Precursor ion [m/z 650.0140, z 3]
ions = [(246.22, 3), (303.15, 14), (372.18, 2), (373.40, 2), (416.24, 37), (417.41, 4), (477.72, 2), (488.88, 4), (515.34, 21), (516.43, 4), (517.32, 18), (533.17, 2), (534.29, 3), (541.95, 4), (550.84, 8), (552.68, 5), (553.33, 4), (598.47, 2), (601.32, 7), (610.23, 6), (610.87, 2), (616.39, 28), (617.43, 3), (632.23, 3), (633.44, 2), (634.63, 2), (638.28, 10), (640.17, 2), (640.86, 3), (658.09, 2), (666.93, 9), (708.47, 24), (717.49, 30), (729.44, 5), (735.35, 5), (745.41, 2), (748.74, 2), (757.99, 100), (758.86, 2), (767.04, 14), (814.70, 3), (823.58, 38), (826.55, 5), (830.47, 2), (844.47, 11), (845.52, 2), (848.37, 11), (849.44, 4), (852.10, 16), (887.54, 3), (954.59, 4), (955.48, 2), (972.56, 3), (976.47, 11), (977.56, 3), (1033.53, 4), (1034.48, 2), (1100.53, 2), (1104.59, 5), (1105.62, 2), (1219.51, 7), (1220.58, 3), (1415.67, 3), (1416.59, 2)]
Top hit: IDGT(-18.01)HQTLQGADLTVIGAR
Match probability: 0.40
Competing matches: ID(-18.01)GTHQTLQGADLTVIGAR - 0.35; IDGTHQT(-18.01)LQGADLTVIGAR - 0.10
Too few site-determining ions to place the modification firmly.
Protein match: Cell surface glycolipoprotein MPT83 (mpt83, P9WNF3)
Position in protein: 168-186
Observed mass: 1947.020 Da
Fragment assignments under the best match: 246.22 -> y2, 303.15 -> y3, 416.24 -> y4, 417.41 -> y4 M+1, 488.88 -> b9++, 515.34 -> y5, 516.43 -> y5 M+1, 517.32 -> b10++, 541.95 -> y11-H2O++, 550.84 -> y11++, 552.68 -> b11++, 601.32 -> b12-H2O++, 610.23 -> b12++, 616.39 -> y6, 617.43 -> y6 M+1, 666.93 -> b13++, 708.47 -> b14-H2O++, 717.49 -> b14++, 729.44 -> y7, 735.35 -> b7, 757.99 -> b15-H2O++, 767.04 -> b15++, 823.58 -> b16++, 826.55 -> y8-H2O, 844.47 -> y8, 845.52 -> y8 M+1, 848.37 -> b8, 849.44 -> b8 M+1, 852.10 -> b17++, 887.54 -> b18++, 954.59 -> y10-H2O, 955.48 -> y10-H2O M+1, 972.56 -> y10, 976.47 -> b9, 977.56 -> b9 M+1, 1033.53 -> b10, 1034.48 -> b10 M+1, 1100.53 -> y11, 1104.59 -> b11, 1105.62 -> b11 M+1, 1219.51 -> b12, 1220.58 -> b12 M+1, 1415.67 -> b14-H2O, 1416.59 -> b14-H2O M+1

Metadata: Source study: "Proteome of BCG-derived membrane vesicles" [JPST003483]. The sample comes from Mycobacterium tuberculosis variant bovis BCG. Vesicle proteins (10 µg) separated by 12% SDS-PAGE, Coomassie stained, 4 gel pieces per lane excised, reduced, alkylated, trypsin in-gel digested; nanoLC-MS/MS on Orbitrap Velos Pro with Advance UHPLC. Recorded for this sample: strain: BCG; material: membrane vesicles; extract: SDS-PAGE in-gel tryptic digest. For digestion, trypsin was used. Spectra from LTQ Orbitrap Velos Pro. Fragment tolerance: 0.5 m/z.